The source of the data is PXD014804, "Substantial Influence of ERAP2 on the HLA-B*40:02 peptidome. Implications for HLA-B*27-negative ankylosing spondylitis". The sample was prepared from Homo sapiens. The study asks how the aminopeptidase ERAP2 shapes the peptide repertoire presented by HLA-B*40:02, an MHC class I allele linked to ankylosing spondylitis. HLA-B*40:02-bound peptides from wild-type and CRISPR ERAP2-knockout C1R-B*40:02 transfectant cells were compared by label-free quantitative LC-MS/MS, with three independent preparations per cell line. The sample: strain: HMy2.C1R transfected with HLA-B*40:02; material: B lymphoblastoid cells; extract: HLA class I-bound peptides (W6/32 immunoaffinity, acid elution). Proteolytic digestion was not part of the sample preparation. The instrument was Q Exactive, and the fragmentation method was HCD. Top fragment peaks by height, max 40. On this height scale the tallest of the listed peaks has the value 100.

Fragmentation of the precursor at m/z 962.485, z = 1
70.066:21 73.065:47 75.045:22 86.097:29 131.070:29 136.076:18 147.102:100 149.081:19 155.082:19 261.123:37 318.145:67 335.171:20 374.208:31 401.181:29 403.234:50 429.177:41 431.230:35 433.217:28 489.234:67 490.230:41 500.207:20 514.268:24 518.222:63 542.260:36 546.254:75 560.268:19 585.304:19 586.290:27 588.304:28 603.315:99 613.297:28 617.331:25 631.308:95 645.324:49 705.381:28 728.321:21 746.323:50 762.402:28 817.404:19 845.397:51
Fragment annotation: 705.381 y6, 762.402 y7 +G, 518.222 b5, 631.308 b6 +I, 845.397 b8 +DV, 500.207 b5-18, 613.297 b6-18, 728.321 b7-18, 490.230 a5, 603.315 a6, 817.404 a8, 318.145 GPY internal, 374.208 PYI internal, 431.230 GPYI internal, 489.234 PYID internal, 588.304 PYIDV internal, 70.066 imm P, 86.097 imm L/I, 136.076 imm Y
Call: AEGPYIDVV
Certainty: 99%
Modifications: none; Matched intensity: 51%; Bond coverage: 5 of 8; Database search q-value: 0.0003; Source protein: Sorting nexin-14 (SNX14, Q9Y5W7); Position in protein: 423-431; Precursor neutral mass: 961.478 Da; Residues the ladder does not order: A1-E2, P4-Y5, D7-V8